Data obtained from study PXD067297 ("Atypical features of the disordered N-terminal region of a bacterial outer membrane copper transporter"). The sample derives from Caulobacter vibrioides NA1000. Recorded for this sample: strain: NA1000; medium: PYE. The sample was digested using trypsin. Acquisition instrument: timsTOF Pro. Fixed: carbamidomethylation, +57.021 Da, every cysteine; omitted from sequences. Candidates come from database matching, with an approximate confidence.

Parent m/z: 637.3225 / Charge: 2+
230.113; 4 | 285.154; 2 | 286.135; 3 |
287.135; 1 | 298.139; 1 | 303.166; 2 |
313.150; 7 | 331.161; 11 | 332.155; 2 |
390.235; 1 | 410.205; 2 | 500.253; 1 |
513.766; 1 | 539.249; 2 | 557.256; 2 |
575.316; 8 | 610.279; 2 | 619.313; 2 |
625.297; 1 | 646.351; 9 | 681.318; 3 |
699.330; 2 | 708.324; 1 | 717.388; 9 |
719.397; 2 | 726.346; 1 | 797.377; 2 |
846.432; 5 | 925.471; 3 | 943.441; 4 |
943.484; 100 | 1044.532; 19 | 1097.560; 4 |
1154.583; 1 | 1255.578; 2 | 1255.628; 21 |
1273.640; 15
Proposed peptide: TGATPEAAGQATAK, confident
Monoisotopic mass: 1272.6310 Da
Explained intensity: 82%
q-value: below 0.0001
Protein: DUF1318 domain-containing protein (CCNA_03667, A0A0H3CDZ2)
Residues: 83-96
Residues whose order the peaks leave open: T1-A3, G9-Q10, A11-K14
Peak labels:
* 230.113 = b3
* 298.139 = int. PEA
* 303.166 = a4
* 313.150 = b4-H2O
* 331.161 = b4
* 390.235 = y4
* 410.205 = b5-H2O
* 513.766 = y11-H2O++
* 539.249 = b6-H2O
* 557.256 = b6
* 575.316 = y6
* 610.279 = b7-H2O
* 646.351 = y7
* 681.318 = b8-H2O
* 699.330 = b8
* 717.388 = y8
* 846.432 = y9
* 925.471 = y10-H2O
* 943.484 = y10
* 1044.532 = y11
* 1097.560 = y12-H2O
* 1154.583 = y13-H2O
* 1273.640 = parent